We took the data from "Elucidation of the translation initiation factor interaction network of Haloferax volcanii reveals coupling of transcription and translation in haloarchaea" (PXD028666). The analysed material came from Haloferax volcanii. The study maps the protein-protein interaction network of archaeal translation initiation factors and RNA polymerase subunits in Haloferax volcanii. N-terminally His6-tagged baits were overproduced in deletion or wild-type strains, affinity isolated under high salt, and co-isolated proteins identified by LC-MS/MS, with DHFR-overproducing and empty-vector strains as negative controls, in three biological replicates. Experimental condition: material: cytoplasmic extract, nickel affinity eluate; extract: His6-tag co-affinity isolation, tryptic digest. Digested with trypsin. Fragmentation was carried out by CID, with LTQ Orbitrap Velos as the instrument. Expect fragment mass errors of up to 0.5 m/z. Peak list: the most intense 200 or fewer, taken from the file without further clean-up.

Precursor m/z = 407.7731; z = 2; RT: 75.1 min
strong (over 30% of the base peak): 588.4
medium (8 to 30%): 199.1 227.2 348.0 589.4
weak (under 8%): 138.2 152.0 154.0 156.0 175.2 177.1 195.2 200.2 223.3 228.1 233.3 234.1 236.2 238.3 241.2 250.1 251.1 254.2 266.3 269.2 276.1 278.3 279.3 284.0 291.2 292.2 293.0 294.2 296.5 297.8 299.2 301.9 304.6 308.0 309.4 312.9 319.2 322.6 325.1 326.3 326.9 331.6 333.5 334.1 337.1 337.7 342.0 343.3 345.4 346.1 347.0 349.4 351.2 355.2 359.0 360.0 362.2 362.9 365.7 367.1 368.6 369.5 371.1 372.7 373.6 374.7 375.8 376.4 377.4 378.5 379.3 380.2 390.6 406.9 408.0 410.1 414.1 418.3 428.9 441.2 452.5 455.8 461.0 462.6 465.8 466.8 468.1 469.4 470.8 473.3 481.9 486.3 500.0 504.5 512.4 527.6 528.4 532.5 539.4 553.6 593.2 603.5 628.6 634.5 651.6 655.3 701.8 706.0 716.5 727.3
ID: LIGIGTLK [likely]
Neutral mass: 813.532 Da
Peaks accounted for: 418.3 -> y4, 588.4 -> y6, 227.2 -> b2, 343.3 -> y3-H2O, 379.3 -> b4-H2O, 199.1 -> a2, 589.4 -> y6 iso1